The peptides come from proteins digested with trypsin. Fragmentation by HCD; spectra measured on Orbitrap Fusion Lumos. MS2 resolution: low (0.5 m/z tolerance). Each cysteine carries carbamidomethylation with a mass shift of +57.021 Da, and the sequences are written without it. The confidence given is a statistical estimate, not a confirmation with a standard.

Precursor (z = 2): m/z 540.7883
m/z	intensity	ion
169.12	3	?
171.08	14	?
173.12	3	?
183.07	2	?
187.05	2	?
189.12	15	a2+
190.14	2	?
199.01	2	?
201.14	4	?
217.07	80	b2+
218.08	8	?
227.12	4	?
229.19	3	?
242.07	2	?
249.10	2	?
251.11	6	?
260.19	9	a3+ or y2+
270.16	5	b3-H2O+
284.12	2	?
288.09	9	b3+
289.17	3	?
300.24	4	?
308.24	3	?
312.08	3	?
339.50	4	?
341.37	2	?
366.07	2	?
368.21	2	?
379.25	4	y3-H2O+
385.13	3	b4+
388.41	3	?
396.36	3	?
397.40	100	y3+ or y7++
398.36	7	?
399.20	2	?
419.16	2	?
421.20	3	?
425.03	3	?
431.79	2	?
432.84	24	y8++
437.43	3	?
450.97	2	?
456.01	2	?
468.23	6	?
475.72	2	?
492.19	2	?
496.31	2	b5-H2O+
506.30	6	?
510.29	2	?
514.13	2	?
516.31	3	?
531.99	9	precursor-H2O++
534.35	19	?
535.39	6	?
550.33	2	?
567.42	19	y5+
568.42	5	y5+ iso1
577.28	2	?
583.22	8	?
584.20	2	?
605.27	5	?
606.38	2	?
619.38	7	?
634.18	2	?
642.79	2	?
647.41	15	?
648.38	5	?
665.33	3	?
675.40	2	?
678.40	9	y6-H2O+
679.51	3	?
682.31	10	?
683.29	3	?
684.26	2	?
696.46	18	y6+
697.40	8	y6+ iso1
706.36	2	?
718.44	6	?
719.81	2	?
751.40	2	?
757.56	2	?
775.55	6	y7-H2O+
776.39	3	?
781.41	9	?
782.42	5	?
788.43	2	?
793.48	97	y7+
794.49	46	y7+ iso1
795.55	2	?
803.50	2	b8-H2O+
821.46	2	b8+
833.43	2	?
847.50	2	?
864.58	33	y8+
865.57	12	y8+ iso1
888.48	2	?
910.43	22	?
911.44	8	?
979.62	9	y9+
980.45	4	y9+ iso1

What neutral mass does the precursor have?
First m/z − 1.00728, then × 2: 1079.562 Da.

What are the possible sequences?
TDAPEGLHIK (almost certain)

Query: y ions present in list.
y5, y6, y7, y8 and y9.

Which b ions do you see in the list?
b2, b3, b4 and b8.